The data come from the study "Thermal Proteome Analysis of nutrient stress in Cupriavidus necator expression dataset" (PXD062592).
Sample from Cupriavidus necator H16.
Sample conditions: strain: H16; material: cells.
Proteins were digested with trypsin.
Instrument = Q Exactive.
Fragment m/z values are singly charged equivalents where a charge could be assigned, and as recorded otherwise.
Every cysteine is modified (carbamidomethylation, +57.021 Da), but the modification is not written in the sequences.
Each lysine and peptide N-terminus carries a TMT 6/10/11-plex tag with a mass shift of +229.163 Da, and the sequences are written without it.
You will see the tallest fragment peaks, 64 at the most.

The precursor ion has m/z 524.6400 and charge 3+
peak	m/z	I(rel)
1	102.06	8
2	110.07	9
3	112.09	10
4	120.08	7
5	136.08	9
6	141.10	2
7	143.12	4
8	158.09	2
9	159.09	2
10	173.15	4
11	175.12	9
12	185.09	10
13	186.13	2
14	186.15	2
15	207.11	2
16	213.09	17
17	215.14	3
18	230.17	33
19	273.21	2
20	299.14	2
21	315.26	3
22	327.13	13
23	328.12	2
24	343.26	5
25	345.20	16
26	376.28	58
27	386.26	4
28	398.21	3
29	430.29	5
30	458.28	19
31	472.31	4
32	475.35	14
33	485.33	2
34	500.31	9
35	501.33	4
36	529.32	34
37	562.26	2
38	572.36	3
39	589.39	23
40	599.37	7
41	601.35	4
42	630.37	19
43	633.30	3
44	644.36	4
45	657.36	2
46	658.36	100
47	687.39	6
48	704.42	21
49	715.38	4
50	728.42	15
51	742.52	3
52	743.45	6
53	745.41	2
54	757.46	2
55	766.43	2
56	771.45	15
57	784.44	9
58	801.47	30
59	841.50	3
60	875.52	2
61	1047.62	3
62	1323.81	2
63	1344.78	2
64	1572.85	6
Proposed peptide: DLAEIPDNVK
Match probability: 99%
Modifications: only the fixed ones | Chemical formula: C64[13C]8H120N14[15N]2O22 | Calculated mass: 1570.8972 Da | Precursor mass error: +0.6 ppm | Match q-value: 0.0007 | From protein: Lon protease (lon, Q0KBK2) | Protein's organism: Cupriavidus necator | Residues the ladder does not order: none
Ions assigned:
- 376.28: y1
- 475.35: y2
- 589.39: y3
- 704.42: y4
- 801.47: y5
- 345.20: b1
- 458.28: b2
- 529.32: b3
- 658.36: b4
- 771.45: b5
- 572.36: y3-NH3
- 687.39: y4-NH3
- 784.44: y5-NH3
- 430.29: a2
- 501.33: a3
- 630.37: a4
- 743.45: a5
- 185.09: internal PD-CO
- 213.09: internal PD
- 327.13: internal PDN
- 102.06: immonium E
- 230.17: cleaved tag